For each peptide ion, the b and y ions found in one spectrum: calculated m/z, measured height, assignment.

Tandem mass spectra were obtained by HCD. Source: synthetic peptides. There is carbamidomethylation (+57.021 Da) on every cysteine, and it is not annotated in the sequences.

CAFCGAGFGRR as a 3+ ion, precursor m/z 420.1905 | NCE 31
[175.119,9] y1
[232.075,13] b2
[296.669,3] y5(2+)
[332.188,3] y6(2+)
[360.699,29] y7(2+)
[379.143,4] b3
[440.714,54] y8(2+)
[514.248,100] y9(2+)
[549.767,44] y10(2+)
[592.331,3] y5
[720.390,4] y7

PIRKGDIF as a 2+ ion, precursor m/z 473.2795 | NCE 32
[166.086,31] y1
[279.170,9] y2
[334.198,80] b6(2+)
[367.245,20] b3
[390.740,23] b7(2+)
[495.340,16] b4
[552.362,11] b5
[579.314,4] y5
[667.389,100] b6
[780.473,11] b7

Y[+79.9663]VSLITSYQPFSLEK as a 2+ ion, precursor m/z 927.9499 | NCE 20
[147.113,3] y1
[276.155,3] y2
[343.105,16] b2
[430.137,12] b3
[476.271,4] y4
[543.221,21] b4
[656.305,50] b5
[713.385,4] y12(2+)
[720.393,40] y6
[756.901,17] y13(2+)
[757.353,10] b6
[844.385,3] b7
[848.451,16] y7
[1007.449,9] b8
[1011.515,15] y8
[1098.547,29] y9
[1135.507,16] b9
[1199.594,100] y10
[1312.678,33] y11
[1512.794,8] y13

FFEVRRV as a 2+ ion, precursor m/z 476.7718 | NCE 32
[118.086,7] y1
[265.182,100] y4(2+)
[274.187,14] y2
[295.144,44] b2
[329.703,12] y5(2+)
[403.238,29] y6(2+)
[418.232,29] b6(2+)
[424.187,14] b3
[430.288,5] y3
[529.357,8] y4
[658.399,14] y5
[679.356,17] b5
[805.468,8] y6

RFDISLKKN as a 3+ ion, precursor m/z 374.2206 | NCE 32
[133.061,4] y1
[261.156,13] y2
[295.187,3] y5(2+)
[304.177,10] b2
[389.251,11] y3
[419.204,100] b3
[502.335,3] y4
[532.288,13] b4
[589.367,8] y5
[619.320,8] b5
[732.404,2] b6
[860.499,2] b7

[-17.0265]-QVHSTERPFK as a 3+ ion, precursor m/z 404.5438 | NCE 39
[147.113,46] y1
[196.121,4] y3(2+)
[211.108,7] b2
[274.171,2] y4(2+)
[294.181,26] y2
[338.692,2] y5(2+)
[348.167,100] b3
[389.216,11] y6(2+)
[391.234,30] y3
[411.199,51] b7(2+)
[432.732,15] y7(2+)
[435.199,26] b4
[459.725,10] b8(2+)
[501.262,6] y8(2+)
[533.259,5] b9(2+)
[536.246,7] b5
[547.335,18] y4
[665.289,8] b6
[676.378,34] y5
[777.425,20] y6
[821.390,7] b7
[864.457,24] y7

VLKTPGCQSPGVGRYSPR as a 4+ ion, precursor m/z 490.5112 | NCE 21
[213.160,11] b2
[330.182,5] y9(3+)
[359.193,2] y10(3+)
[378.707,2] b7(2+)
[401.879,1] y11(3+)
[442.302,1] b4
[442.737,3] b8(2+)
[446.243,1] y8(2+)
[455.223,2] y12(3+)
[486.253,20] b9(2+)
[494.770,37] y9(2+)
[506.581,6] y14(3+)
[538.286,19] y10(2+)
[540.263,4] y15(3+)
[582.962,100] y16(3+)
[602.315,13] y11(2+)
[620.656,43] y17(3+)
[682.330,1] y12(2+)
[759.368,8] y14(2+)
[809.891,3] y15(2+)

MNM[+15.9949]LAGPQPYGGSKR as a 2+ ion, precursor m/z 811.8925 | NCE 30
[175.119,9] y1
[246.091,16] b2
[393.126,37] b3
[447.267,2] y4
[495.262,3] y9(2+)
[504.289,8] y5
[506.210,13] b4
[523.773,2] y10(2+)
[559.291,2] y11(2+)
[577.247,11] b5
[615.833,6] y12(2+)
[634.269,2] b6
[689.351,11] y13(2+)
[746.372,8] y14(2+)
[764.405,46] y7
[859.380,5] b8
[989.516,43] y9
[1046.538,100] y10
[1117.575,56] y11
[1230.659,16] y12
[1377.694,2] y13

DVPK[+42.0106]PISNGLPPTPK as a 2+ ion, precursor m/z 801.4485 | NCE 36
[147.113,5] y1
[244.166,14] y2
[345.213,4] y3
[442.266,4] y4
[539.319,100] y5
[560.822,1] y11(2+)
[645.874,2] y12(2+)
[652.403,1] y6
[709.424,7] y7
[823.467,2] y8
[910.499,8] y9
[1023.583,1] y10
[1120.636,34] y11